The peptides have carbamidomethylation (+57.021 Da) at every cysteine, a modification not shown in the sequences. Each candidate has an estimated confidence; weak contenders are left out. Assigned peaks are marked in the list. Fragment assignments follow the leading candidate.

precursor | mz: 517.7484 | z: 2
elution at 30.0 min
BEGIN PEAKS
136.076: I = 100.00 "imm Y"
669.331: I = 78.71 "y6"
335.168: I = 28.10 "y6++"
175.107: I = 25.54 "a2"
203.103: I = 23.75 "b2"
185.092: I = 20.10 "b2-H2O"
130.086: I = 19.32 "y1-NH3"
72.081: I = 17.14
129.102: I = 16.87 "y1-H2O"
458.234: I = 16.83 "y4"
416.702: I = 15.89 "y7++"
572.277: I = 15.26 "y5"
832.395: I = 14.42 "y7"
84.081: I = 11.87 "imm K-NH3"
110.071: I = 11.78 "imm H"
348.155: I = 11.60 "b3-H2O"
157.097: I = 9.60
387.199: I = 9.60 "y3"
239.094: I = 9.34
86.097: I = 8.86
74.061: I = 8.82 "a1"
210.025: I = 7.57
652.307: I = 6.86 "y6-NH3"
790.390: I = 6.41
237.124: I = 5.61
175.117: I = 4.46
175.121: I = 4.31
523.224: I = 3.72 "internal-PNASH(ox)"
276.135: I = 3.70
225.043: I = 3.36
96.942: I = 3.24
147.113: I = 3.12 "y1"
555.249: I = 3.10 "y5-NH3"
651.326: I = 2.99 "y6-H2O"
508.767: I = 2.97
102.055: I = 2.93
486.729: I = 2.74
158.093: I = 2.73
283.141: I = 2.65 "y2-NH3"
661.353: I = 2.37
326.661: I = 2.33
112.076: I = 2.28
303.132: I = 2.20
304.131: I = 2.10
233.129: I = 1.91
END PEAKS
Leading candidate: TTYPNASH(ox)K, more likely than not, 75%

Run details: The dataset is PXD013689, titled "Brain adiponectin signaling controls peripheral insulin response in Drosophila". Taxonomy: Drosophila melanogaster. Conditions of this sample: material: whole larvae lysate; extract: anti-Myc immunoprecipitation. Digestion protease: trypsin. Instrument of acquisition: Q Exactive.